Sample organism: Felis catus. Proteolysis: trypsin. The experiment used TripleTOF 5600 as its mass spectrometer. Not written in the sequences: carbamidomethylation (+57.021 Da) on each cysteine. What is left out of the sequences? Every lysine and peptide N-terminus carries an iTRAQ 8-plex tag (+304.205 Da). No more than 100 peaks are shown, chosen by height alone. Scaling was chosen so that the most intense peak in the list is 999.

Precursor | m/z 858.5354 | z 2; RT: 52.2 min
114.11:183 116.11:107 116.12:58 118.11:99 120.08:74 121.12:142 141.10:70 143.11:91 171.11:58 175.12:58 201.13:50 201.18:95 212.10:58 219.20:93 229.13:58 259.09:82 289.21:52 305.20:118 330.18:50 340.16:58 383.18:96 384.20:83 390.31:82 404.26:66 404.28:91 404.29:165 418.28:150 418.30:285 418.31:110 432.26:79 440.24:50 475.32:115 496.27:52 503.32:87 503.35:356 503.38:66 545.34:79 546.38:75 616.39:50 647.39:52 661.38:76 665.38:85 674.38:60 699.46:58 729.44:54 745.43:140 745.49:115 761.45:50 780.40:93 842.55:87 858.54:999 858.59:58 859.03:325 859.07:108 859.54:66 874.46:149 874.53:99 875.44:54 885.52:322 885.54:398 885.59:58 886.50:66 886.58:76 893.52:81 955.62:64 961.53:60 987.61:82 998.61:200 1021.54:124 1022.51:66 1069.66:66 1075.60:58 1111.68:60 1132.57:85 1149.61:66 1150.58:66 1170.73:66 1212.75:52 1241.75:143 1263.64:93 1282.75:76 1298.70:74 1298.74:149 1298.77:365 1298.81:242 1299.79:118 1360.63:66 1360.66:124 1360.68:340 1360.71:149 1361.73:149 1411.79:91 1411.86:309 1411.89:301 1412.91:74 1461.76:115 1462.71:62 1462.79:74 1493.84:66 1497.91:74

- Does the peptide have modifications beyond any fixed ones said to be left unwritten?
  No reportable modification.

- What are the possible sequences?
  IGATNIILSALVAR
Certainty: 99%

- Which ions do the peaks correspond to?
  175.12 is y1, 616.39 is y6, 842.55 is y8, 955.62 is y9, 1069.66 is y10, 1170.73 is y11, 1241.75 is y12, 1298.77 is y13, 418.30 is b1, 475.32 is b2, 647.39 is b4, 761.45 is b5, 874.53 is b6, 987.61 is b7, 229.13 is y2-NH3, 858.54 is parent²⁺, 114.11 is tag reporter, 116.11 is tag reporter, 116.12 is tag reporter, 118.11 is tag reporter, 121.12 is tag reporter

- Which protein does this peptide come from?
  Lysophosphatidylglycerol acyltransferase 1 (LPGAT1, A0ABI7W739), residues 300 to 313.

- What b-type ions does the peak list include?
  b1, b2, b4, b5, b6 and b7.

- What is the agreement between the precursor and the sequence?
  The calculated value is m/z 858.5379, and the resulting error is -2.9 ppm.